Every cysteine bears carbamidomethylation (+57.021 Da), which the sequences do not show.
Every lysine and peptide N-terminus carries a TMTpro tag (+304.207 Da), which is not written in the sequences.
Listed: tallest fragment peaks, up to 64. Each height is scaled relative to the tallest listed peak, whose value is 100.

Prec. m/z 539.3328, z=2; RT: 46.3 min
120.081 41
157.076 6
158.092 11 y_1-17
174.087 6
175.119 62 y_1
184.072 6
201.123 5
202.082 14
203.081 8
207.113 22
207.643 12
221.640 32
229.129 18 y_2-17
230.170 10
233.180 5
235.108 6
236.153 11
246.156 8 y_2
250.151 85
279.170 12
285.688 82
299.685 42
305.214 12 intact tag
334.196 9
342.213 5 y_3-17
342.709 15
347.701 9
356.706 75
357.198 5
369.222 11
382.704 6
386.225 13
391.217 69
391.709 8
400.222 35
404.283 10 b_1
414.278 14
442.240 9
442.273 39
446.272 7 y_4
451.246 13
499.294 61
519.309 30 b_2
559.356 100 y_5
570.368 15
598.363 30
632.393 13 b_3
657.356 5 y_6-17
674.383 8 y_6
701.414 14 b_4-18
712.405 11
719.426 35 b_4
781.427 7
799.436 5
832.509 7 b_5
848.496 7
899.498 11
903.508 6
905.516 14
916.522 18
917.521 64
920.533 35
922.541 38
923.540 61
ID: VDLSIAR
Certainty: 60%
Other contenders: VDLSLAR (40%)
Measured neutral mass: 1076.651 Da

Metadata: The sample material stems from Rattus norvegicus. Conditions of this sample: material: whole brain. Proteolytic enzyme: trypsin. Spectra were recorded on Orbitrap Fusion using HCD fragmentation.